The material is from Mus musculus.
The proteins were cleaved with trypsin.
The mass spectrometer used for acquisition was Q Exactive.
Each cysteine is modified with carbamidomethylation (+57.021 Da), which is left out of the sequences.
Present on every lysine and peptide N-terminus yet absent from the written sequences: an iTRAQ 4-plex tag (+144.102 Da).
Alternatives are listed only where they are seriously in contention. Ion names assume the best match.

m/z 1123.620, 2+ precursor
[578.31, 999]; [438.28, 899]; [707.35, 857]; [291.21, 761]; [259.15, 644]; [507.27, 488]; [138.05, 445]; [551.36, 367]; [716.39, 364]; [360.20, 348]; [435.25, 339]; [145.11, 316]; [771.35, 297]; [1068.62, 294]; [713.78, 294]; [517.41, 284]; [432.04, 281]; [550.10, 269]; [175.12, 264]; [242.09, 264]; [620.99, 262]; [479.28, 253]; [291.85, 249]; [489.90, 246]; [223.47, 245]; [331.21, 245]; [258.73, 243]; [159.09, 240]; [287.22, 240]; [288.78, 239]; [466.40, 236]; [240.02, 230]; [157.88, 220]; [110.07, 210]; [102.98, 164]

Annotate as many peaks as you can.
145.11 cleaved tag | 259.15 b(1) | 291.21 y(1) | 360.20 b(2) | 438.28 y(2) | 479.28 a(3) | 507.27 b(3) | 551.36 y(3) | 578.31 b(4) | 707.35 b(5) | 1068.62 y(8)

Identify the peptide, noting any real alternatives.
1. NTFAEITGLSPGVTYLFK [near certain, 99%]